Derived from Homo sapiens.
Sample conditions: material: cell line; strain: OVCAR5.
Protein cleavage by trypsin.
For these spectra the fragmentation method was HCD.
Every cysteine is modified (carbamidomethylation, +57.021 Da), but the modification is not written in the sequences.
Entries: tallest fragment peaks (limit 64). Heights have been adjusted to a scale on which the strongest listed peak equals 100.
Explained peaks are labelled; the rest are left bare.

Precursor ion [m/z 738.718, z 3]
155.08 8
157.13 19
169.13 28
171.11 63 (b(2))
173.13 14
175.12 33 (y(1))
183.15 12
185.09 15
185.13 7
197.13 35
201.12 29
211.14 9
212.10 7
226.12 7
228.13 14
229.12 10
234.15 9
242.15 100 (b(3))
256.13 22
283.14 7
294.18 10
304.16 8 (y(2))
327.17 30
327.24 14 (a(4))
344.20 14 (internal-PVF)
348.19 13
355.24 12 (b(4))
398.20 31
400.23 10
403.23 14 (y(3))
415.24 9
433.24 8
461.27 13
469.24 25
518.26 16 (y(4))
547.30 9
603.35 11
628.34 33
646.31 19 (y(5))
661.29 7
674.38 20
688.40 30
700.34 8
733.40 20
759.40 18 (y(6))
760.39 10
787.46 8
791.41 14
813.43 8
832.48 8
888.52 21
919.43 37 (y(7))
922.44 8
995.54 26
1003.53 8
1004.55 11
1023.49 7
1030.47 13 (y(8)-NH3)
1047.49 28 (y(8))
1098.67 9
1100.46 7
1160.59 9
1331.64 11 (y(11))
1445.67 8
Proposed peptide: AVAIPVFANGNIQCLQDVER [99%]
Modifications: only the fixed ones | Monoisotopic mass: 2213.1263 Da | Backbone bonds with an ion: 12 of 19 | Neutral mass: 2213.132 Da